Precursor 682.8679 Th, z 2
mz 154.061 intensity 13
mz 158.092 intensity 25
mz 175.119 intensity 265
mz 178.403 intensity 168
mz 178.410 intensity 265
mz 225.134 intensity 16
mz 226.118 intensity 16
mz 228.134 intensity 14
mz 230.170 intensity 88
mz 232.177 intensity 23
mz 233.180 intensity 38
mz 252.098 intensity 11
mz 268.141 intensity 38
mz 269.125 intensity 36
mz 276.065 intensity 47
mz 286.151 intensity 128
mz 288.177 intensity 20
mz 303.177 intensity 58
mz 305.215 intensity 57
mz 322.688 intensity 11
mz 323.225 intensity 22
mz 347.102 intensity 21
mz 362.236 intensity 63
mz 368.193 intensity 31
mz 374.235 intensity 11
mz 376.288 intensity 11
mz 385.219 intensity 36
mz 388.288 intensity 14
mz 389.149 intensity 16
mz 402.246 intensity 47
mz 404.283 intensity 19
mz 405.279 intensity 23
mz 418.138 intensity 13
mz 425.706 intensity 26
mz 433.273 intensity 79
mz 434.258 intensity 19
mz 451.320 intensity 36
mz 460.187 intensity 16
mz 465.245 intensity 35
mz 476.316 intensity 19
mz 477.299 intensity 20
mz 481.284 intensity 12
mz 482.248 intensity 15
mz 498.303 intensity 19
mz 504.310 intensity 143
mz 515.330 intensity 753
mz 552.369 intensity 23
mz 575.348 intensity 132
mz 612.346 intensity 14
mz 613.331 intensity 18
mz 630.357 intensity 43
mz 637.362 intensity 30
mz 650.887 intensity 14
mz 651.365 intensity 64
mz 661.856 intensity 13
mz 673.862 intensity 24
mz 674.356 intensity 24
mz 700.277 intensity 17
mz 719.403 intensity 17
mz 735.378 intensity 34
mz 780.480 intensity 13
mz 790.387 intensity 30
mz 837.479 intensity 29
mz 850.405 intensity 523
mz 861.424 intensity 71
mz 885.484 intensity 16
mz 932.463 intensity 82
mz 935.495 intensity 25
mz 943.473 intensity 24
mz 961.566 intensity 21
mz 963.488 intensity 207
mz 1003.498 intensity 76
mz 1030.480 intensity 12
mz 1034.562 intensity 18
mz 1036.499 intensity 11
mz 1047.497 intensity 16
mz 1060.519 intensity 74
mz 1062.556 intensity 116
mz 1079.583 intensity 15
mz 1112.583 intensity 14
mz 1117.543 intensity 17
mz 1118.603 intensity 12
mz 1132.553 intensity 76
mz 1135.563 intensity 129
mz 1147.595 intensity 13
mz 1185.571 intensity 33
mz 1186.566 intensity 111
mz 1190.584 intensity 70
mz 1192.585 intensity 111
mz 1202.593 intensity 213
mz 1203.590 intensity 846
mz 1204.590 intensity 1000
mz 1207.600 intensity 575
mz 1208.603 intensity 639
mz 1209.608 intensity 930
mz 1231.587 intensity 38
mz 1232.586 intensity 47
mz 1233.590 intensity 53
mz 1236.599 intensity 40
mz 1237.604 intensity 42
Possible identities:
1. [TMTpro]-GAAAC[Carbamidomethyl]DLVQR (confidence 0.99)
Elemental formula: C50[13C]7H98N16[15N]2O18S
Calculated monoisotopic mass: 1363.7203 Da
Precursor error: +0.7 ppm
Backbone bonds with an ion: 9 of 9
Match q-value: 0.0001
Taxon: Homo sapiens
Fragment annotation:
| m/z | ion |
|---|---|
| 515.330 | y4 |
| 850.405 | b6 |
| 175.119 | y1 |
| 963.488 | b7 |
| 504.310 | b3 |
| 575.348 | b4 |
| 286.151 | y2-NH3 |
| 1062.556 | b8 |
| 932.463 | y8 |
| 433.273 | b2 |
| 1003.498 | y9 |
| 861.424 | y7 |
| 362.236 | b1 |
| 303.177 | y2 |
| 305.215 | whole tag |
| 402.246 | y3 |
| 630.357 | y5 |
| 385.219 | y3-NH3 |
| 735.378 | b5 |
| 790.387 | y6 |
| 158.092 | y1-NH3 |
| 935.495 | a7 |
| 674.356 | p-NH3++ |
| 673.862 | p-H2O++ |
| 405.279 | a2 |
| 347.102 | internal AC[Carbamidomethyl]D |
| 476.316 | a3 |
| 498.303 | y4-NH3 |
| 613.331 | y5-NH3 |
| 1034.562 | a8 |
| 460.187 | internal AC[Carbamidomethyl]DL |
| 389.149 | internal C[Carbamidomethyl]DL |
| 612.346 | y5-H2O |
| 418.138 | internal AAC[Carbamidomethyl]D |

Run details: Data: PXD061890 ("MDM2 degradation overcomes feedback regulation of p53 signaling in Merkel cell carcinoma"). The origin of the sample is Homo sapiens. Digestion of the proteins employed trypsin. Instrument = Orbitrap Fusion Lumos; fragmentation = HCD.